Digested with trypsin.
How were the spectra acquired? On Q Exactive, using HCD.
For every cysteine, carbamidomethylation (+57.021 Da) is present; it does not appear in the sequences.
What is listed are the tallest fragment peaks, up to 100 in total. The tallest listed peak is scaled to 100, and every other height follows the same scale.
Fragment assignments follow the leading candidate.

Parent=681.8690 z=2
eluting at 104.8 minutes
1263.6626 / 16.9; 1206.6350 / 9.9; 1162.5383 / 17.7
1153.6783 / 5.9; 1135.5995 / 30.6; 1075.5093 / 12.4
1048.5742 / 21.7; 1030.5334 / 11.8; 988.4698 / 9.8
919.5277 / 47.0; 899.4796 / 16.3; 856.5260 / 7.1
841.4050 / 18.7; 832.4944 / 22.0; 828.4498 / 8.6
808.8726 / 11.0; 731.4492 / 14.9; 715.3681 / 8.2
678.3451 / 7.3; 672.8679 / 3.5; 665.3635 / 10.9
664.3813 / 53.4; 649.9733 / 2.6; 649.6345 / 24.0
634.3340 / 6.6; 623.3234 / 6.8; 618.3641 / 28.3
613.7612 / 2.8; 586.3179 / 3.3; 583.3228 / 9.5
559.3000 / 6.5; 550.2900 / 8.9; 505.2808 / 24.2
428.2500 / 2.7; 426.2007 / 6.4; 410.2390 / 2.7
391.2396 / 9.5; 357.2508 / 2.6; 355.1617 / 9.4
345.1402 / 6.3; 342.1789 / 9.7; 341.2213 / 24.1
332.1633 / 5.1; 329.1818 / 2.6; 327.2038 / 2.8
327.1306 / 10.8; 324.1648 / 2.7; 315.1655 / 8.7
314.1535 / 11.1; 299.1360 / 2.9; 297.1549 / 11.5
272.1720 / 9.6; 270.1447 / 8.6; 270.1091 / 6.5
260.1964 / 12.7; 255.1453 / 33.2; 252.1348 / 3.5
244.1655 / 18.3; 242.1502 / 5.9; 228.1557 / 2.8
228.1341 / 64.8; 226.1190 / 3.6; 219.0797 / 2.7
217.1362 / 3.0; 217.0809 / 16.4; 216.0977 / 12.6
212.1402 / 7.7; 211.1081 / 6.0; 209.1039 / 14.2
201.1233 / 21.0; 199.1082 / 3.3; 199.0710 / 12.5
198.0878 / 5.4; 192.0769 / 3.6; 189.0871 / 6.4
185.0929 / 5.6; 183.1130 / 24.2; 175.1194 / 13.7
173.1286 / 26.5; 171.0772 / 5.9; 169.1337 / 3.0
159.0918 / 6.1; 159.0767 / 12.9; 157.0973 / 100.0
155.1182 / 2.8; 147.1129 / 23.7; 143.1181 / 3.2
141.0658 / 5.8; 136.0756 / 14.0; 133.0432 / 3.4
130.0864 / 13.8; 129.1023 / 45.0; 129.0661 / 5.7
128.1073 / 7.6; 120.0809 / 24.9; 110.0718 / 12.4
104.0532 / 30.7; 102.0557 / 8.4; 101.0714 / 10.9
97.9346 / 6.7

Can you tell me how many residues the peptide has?
The peptide has 13 residues.

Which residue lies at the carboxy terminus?
K (lysine).

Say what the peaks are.
- y1, 147.1129
- y2, 260.1964
- y3, 391.2396
- y4, 505.2808
- y5, 618.3641
- y6, 731.4492
- y7, 832.4944
- y8, 919.5277
- y9, 1048.5742
- y10, 1135.5995
- y11, 1206.6350
- y12, 1263.6626
- b2, 157.0973
- b3, 228.1341
- b4, 315.1655
- y1-NH3, 130.0864
- y10-H2O++, 559.3000
- y12-H2O++, 623.3234
- b4-H2O, 297.1549
- b5-H2O, 426.2007
- a2, 129.1023
- precursor-H2O++, 672.8679
- internal GA-CO, 101.0714
- internal GA, 129.0661
- internal AS-H2O, 141.0658
- internal AS, 159.0767
- internal ST-H2O, 171.0772
- internal ST, 189.0871
- internal GAS-H2O, 198.0878
- internal SE-H2O, 199.0710
- internal GAS, 216.0977
- internal SE, 217.0809
- internal GASE, 345.1402
- immonium E, 102.0557
- immonium M, 104.0532

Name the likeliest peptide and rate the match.
VGASESTLLNMLK
Estimated confidence: 0.99

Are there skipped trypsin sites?
Zero missed sites.